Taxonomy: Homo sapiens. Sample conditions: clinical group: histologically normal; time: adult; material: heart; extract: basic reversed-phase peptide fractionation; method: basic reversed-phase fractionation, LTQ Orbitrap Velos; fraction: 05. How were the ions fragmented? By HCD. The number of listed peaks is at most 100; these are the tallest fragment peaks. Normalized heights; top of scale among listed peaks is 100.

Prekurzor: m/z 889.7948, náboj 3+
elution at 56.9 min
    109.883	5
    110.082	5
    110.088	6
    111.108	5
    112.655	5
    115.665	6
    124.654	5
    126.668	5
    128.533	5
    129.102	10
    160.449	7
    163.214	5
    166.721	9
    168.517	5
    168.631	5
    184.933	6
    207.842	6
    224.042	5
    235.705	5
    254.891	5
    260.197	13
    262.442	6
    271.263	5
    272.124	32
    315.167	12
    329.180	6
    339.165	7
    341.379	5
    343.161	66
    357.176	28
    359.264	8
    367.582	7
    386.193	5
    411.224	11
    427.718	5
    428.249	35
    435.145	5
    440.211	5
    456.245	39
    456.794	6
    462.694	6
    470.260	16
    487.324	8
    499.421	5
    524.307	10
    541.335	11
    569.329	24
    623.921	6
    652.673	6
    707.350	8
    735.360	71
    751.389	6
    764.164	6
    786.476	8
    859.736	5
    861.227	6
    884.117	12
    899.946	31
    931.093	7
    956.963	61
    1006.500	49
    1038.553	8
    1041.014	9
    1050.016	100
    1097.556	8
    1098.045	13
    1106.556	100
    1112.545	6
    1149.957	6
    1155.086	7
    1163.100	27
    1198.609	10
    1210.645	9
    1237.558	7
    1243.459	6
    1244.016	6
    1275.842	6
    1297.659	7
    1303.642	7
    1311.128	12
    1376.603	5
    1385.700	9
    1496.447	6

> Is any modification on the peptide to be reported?
Negative.

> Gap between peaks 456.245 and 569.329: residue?
Gap 113.084: leucine or isoleucine (L/I), residue mass 113.084.

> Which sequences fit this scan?
VGDAILSVNGEDLSSATHDEAVQVLK
Estimated probability: 99%

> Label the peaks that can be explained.
1106.556: y21 2+ | 1050.016: y20 2+ | 343.161: b4 | 956.963: y18 2+ | 1006.500: y19 2+ | 456.245: b5 | 428.249: a5 | 272.124: b3 | 899.946: y17 2+ | 357.176: internal GDAI | 1163.100: y22 2+ | 569.329: b6 | 260.197: y2 | 1098.045: y21-NH3 2+ | 315.167: a4 | 884.117: precursor-NH3 3+ | 541.335: a6 | 1198.609: y23 2+ | 129.102: a2 | 1041.014: y20-H2O 2+ | 1210.645: y11 | 1038.553: y9 | 786.476: y7 | 359.264: y3 | 1097.556: y21-H2O 2+ | 487.324: y4

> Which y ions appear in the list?
y2, y3, y4, y7, y9, y11, y17, y18, y19, y20, y21, y22 and y23.